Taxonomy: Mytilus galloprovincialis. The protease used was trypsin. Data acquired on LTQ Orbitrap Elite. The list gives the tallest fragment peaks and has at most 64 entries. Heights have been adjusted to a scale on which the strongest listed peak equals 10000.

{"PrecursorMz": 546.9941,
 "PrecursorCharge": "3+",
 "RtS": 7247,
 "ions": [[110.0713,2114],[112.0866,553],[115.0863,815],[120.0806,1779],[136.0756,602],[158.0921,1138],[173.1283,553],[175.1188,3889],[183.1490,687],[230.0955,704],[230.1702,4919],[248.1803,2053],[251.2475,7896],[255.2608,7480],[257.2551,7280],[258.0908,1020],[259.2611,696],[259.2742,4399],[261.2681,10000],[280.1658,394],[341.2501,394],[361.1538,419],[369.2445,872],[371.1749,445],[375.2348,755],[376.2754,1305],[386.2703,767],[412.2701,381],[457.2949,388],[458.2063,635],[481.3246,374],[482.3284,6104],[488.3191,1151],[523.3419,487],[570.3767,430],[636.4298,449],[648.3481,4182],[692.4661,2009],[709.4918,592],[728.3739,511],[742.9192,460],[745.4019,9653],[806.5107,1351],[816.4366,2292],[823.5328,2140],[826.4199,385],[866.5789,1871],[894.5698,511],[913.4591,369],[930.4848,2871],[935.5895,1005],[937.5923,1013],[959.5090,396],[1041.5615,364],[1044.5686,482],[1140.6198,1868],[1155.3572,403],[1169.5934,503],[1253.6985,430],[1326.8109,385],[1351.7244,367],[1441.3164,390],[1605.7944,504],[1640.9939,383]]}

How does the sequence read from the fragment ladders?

Precursor m/z = 546.9941, charge = 3+, neutral mass = 1637.960 Da.

The y series goes from the C-terminus, and its starting value is water plus a proton (19.018):
y1 175.1188: +156.1010 = R
y3 375.2348: +200.1160 = a gap, perhaps L/I + S, or T + V
y4 488.3191: +113.0843 = L/I
y5 648.3481: +160.0290 = C(+57.02)
y6 745.4019: +97.0538 = P
y7 816.4366: +71.0347 = A
y8 930.4848: +114.0482 = N
y10 1140.6198: +210.1350 = a gap, perhaps L/I + P
y11 1253.6985: +113.0787 = L/I
Delta mass, final y ion to intact peptide (MH+): 385.27 = R with the terminal +229.16

b series, read from the N-terminus, beginning at a proton (1.007):
b1 386.2703: +385.2630 = R with the terminal +229.16
b 709.4918: +323.2215 = a gap, left open
b 823.5328: +114.0410 = N
b 894.5698: +71.0370 = A

Putting the steps together: [+229.1629]-RL[210.1350 Da]NAPC[+57.0215]L[200.1160 Da]R. This is not a full sequence. L = Leu or Ile.

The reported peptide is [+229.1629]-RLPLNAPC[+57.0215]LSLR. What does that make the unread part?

210.1350 Da is PL, whose residues add up to 210.137.
200.1160 Da is SL, whose residues add up to 200.116.
The peptide's calculated mass is 1637.960 Da.

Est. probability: 99%
Ions assigned: y6 = 745.40; b2-NH3 = 482.33; intact tag = 230.17; y5 = 648.35; y1 = 175.12; y8 = 930.48; y7 = 816.44; b5 = 823.53; b4-NH3 = 692.47; a6 = 866.58; y10 = 1140.62; b5-NH3 = 806.51; y4 = 488.32; y1-NH3 = 158.09; b1 = 386.27; y3 = 375.23; internal PC[+57.0215]LS = 458.21; b4 = 709.49; Imm-R-NH3 = 112.09; b6 = 894.57; y6-NH3 = 728.37; internal PC[+57.0215]L = 371.17; y11 = 1253.70; internal C[+57.0215]LS = 361.15; b5++ = 412.27; y8-NH3 = 913.46